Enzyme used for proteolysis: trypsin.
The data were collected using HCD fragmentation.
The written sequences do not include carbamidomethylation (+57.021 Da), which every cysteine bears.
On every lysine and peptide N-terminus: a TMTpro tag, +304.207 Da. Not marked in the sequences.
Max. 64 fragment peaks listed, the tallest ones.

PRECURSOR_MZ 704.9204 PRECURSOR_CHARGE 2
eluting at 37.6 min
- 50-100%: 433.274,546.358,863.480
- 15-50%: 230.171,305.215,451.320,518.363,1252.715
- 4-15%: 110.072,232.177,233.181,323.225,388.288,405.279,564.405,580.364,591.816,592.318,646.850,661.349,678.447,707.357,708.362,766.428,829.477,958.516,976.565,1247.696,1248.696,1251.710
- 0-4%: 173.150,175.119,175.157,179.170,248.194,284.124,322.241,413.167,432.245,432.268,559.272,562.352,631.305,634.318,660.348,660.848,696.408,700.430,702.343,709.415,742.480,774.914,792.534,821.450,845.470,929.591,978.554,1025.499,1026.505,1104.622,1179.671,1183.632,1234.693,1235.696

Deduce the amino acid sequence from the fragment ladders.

In neutral form, the 2+ precursor at m/z 704.9204 has a mass of 1407.826 Da.

y ladder, read from the C-terminal end, beginning with water plus a proton (19.018):
y1 451.320: +432.302 = K(+304.21)
y2 580.364: +129.044 = E
y ion 766.428: +186.064 = possibly W, or A + D, or E + G (order not shown)
y ion 863.480: +97.052 = P
y ion 976.565: +113.085 = L/I
Interval from the last y ion to the full peptide (MH+): 432.27 = Q with the terminal +304.21

b fragments, read from the N-terminus, starting with one proton (1.007):
b1 433.274: +432.267 = Q with the terminal +304.21
b2 546.358: +113.084 = L/I
b4 700.430: +154.072 = possibly G + P (order not shown)
b5 829.477: +129.047 = E
b6 958.516: +129.039 = E
Subtract the last b ion from the whole peptide (MH+, less water): 432.31 = K(+304.21)

From b 700.430, y 766.428 and the neutral mass: 57.02 = G

matched_peptide = QIPGEEK; calculated_mass = 1407.822 Da. The mass differences alone cannot distinguish L from I.

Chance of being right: 0.99
Peak assignments: 451.320 y1 +K, 580.364 y2 +E, 766.428 y4 +GE, 863.480 y5 +P, 432.245 y5(2+), 976.565 y6 +I, 433.274 b1 +Q, 546.358 b2 +I, 700.430 b4 +PG, 829.477 b5 +E, 958.516 b6 +E, 562.352 y2-H2O, 845.470 y5-H2O, 405.279 a1, 518.363 a2, 696.408 p-NH3(2+), 284.124 internal-PGE, 413.167 internal-PGEE, 305.215 tag ion